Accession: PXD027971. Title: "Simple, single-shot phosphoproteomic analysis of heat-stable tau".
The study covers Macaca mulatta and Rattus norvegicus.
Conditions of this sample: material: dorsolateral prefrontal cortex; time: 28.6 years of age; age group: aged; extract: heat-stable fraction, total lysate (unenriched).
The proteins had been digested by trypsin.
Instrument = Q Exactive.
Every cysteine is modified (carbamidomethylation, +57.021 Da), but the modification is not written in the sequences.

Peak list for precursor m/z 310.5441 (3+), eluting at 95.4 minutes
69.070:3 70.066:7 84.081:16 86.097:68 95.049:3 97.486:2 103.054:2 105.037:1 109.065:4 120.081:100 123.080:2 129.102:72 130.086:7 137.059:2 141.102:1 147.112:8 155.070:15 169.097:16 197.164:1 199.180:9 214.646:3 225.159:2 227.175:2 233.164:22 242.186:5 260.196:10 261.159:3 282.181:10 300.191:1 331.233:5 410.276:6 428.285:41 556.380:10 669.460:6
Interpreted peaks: 120.081 (imm. F); 129.102 (y1-H2O); 86.097 (imm. L/I); 428.285 (y4); 233.164 (a2); 84.081 (imm. K-NH3); 169.097 (internal PA); 282.181 (internal PAI); 556.380 (y5); 260.196 (y2); 199.180 (internal IL-CO); 147.112 (y1); 70.066 (imm. P); 130.086 (y1-NH3); 669.460 (y6); 410.276 (y4-H2O); 242.186 (y2-H2O); 331.233 (y3); 214.646 (y4^2+); 261.159 (b2); 227.175 (internal IL); 141.102 (internal PA-CO)
Best match: FILKPAIK
Certainty: 99%
Runners-up: none in contention
Molecular formula: C47H80N10O9 | Monoisotopic mass: 928.6110 Da | Cleavages seen: 6 of 7 | Neutral mass: 928.610 Da